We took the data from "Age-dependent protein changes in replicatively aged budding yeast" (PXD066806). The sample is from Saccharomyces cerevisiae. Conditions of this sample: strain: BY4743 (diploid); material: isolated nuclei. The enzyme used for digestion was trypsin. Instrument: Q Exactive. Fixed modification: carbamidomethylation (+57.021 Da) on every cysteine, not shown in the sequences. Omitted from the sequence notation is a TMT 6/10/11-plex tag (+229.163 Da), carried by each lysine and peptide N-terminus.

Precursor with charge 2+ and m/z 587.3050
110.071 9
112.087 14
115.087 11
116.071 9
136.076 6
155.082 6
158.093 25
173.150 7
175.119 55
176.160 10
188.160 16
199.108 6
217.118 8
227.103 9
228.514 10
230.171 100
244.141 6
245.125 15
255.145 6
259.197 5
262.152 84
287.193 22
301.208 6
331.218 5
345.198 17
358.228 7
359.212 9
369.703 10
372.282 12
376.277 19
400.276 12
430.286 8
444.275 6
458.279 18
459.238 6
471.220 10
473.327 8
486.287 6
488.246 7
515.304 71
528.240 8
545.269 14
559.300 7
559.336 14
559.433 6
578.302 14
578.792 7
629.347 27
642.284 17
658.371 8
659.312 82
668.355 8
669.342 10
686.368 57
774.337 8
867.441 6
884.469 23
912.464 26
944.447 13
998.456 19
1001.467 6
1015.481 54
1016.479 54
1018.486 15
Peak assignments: 175.119 = y1+, 262.152 = y2+, 488.246 = y4+, 545.269 = y5+, 659.312 = y6+, 774.337 = y7+, 287.193 = b1+, 400.276 = b2+, 515.304 = b3+, 629.347 = b4+, 686.368 = b5+, 912.464 = b7+, 158.093 = y1-NH3+, 244.141 = y2-H2O+, 245.125 = y2-NH3+, 471.220 = y4-NH3+, 528.240 = y5-NH3+, 642.284 = y6-NH3+, 668.355 = b5-H2O+, 669.342 = b5-NH3+, 259.197 = a1+, 372.282 = a2+, 658.371 = a5+, 884.469 = a7+, 578.302 = precursor-H2O++, 578.792 = precursor-NH3++, 155.082 = int. GP, 199.108 = int. PE-CO, 227.103 = int. PE, 112.087 = R-NH3 immonium, 230.171 = tag ion
Call: GLDNGPESR - secure
Formula: C45[13C]4H81N14[15N]O18
Calculated monoisotopic mass: 1172.5989 Da
Intensity explained: 65%
Bonds covered: 7 of 8
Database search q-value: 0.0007
Source protein: Phosphoglycerate kinase (PGK1, P00560)
Observed mass: 1172.595 Da
Cleavage: one end was not made by the enzyme
Order not fixed by the main ion series: P6-E7